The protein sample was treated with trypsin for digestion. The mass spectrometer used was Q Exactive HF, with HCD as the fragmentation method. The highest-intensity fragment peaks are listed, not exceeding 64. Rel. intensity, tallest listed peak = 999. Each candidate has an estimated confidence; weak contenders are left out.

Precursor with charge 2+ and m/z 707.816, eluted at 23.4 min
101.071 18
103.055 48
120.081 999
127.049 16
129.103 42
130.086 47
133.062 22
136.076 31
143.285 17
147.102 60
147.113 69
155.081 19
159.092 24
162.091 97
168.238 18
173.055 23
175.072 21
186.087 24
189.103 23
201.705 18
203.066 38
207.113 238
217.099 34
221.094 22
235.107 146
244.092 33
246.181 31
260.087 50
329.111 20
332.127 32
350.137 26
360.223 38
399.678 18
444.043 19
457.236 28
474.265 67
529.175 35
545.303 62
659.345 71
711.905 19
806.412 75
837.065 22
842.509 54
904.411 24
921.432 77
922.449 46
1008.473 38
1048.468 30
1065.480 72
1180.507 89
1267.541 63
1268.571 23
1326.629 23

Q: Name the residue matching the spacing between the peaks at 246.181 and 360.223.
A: Here the gap is 114.042, a match for asparagine (N) with its residue mass of 114.043.

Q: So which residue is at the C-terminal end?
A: Lysine [K].

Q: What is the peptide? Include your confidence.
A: {"FSDGSDFNANNVK": "near certain"}

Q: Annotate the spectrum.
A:
120.081  imm(F)
129.103  y1-H2O+
130.086  y1-NH3+
147.113  y1+
173.055  internal DG
175.072  internal SD-CO
186.087  internal NA
203.066  internal SD
207.113  a2+
217.099  b2-H2O+
235.107  b2+
246.181  y2+
260.087  internal SDG
332.127  b3-H2O+
350.137  b3+
360.223  y3+
457.236  y4-NH3+
474.265  y4+
545.303  y5+
659.345  y6+
806.412  y7+
904.411  y8-NH3+
921.432  y8+
1008.473  y9+
1048.468  y10-NH3+
1180.507  y11+
1267.541  y12+

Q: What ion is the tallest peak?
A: m/z 120.081 is imm(F): the immonium ion of phenylalanine.

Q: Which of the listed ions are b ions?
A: b2 and b3.

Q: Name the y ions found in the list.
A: y1, y2, y3, y4, y5, y6, y7, y8, y9, y11 and y12.

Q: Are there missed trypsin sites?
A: Missed sites: 0.